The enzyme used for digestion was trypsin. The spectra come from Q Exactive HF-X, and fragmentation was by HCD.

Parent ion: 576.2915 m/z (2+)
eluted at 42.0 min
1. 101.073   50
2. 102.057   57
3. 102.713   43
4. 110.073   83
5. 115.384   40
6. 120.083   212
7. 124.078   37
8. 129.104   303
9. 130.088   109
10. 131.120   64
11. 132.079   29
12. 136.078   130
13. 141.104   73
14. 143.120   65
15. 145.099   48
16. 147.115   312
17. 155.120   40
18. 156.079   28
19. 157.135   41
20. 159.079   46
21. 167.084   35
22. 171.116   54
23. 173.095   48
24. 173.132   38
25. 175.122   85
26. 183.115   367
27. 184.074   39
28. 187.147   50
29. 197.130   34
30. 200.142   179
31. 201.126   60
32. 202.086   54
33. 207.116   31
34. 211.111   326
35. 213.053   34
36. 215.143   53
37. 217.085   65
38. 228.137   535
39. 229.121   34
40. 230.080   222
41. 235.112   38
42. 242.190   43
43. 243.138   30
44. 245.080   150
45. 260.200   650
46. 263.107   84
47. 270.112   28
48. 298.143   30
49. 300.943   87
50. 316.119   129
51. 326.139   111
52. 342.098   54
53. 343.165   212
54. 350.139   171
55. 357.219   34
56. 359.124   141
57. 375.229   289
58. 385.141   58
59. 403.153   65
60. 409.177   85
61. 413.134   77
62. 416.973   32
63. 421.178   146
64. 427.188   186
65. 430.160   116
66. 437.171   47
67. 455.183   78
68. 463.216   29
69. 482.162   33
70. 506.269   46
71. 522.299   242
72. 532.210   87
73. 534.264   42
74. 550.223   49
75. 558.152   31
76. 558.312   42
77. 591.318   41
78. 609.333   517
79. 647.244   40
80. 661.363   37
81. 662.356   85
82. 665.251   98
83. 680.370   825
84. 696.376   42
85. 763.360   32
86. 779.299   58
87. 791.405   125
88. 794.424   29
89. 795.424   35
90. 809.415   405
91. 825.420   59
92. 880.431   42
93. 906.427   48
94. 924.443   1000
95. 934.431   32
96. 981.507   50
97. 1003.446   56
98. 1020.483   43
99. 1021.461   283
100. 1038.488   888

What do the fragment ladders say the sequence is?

Precursor m/z 576.2915 at 2+ works out to 1150.568 Da neutral mass.

The y ions, taken from the C-terminus, build up from water plus a proton (19.018):
y1 147.115: +128.097 = K
y2 260.200: +113.085 = L/I
y3 375.229: +115.029 = D
y4 522.299: +147.070 = F
y5 609.333: +87.034 = S
y6 680.370: +71.037 = A
y7 809.415: +129.045 = E
y8 924.443: +115.028 = D
y9 1038.488: +114.045 = N
How far from the last y ion to MH+? 113.09 = L/I

The b ladder begins at 1.007 (a proton) and is read from the N-terminus:
b2 228.137: +227.130 = a gap that may be A + R, or L/I + N, or Q + V (this step gives no order)
b3 343.165: +115.028 = D

Spectrum assigned to INDEASFDLK (calc. 1150.551 Da). The ladders do not distinguish L from I.

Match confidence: 99%
Marked peaks: 102.057 is imm(E), 120.083 is imm(F), 129.104 is y1-H2O, 130.088 is y1-NH3, 147.115 is y1, 159.079 is int. AS, 200.142 is a2, 201.126 is int. DL-CO, 202.086 is int. ND-CO, 207.116 is int. SF-CO, 211.111 is b2-NH3, 217.085 is int. DE-CO, 228.137 is b2, 229.121 is int. DL, 230.080 is int. ND, 235.112 is int. SF, 242.190 is y2-H2O, 245.080 is int. DE, 260.200 is y2, 263.107 is int. FD, 316.119 is int. DEA, 326.139 is b3-NH3, 343.165 is b3, 350.139 is int. SFD, 357.219 is y3-H2O, 359.124 is int. NDE, 375.229 is y3, 403.153 is int. DEAS, 421.178 is int. ASFD, 430.160 is int. NDEA, 455.183 is b4-NH3, 522.299 is y4, 591.318 is y5-H2O, 609.333 is y5, 662.356 is y6-H2O, 680.370 is y6, 791.405 is y7-H2O, 809.415 is y7, 906.427 is y8-H2O, 924.443 is y8, 1020.483 is y9-H2O, 1021.461 is y9-NH3, 1038.488 is y9